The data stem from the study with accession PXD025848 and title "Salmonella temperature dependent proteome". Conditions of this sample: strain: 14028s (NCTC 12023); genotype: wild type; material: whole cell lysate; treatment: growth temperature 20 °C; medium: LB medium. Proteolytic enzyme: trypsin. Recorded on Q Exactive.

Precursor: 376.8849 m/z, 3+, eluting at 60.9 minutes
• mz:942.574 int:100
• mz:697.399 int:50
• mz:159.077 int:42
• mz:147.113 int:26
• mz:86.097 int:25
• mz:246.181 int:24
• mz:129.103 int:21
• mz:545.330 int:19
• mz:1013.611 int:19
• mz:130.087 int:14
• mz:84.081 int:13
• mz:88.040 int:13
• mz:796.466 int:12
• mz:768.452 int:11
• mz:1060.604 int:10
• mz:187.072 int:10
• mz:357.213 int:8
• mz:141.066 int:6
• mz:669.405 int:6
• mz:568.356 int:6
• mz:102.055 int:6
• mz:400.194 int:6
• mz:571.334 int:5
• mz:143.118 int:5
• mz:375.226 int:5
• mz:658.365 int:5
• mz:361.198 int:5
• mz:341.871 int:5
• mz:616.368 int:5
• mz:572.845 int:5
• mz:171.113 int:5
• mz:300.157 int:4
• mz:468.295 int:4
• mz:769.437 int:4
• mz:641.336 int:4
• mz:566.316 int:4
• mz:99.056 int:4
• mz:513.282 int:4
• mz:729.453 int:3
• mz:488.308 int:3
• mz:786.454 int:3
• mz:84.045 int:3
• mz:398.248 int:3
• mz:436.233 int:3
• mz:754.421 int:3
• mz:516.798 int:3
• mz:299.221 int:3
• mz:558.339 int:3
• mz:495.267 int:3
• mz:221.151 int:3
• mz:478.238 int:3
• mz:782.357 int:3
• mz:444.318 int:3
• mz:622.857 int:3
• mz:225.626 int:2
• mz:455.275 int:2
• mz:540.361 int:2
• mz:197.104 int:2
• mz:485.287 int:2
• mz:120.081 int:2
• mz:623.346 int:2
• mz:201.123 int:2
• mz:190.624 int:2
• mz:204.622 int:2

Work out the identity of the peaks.
147.11,y1
246.18,y2
375.23,y3
488.31,y4
545.33,y5
616.37,y6
729.45,y7
942.57,y9
1013.61,y10
187.07,b2
400.19,b4
513.28,b5
641.34,b7
754.42,b8
129.10,y1-H2O
130.09,y1-NH3
357.21,y3-H2O
495.27,b5-H2O
88.04,a1
159.08,a2
485.29,a5
143.12,GL-CO internal
171.11,GL internal
300.16,GLE internal
398.25,AGRI internal
84.05,imm(E-H2O)
84.08,imm(K-NH3)
86.10,imm(L/I)
102.06,imm(E)

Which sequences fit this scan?
DAGRIAGLEVK (0.99)

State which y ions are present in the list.
y1, y2, y3, y4, y5, y6, y7, y9 and y10.

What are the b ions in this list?
b2, b4, b5, b7 and b8.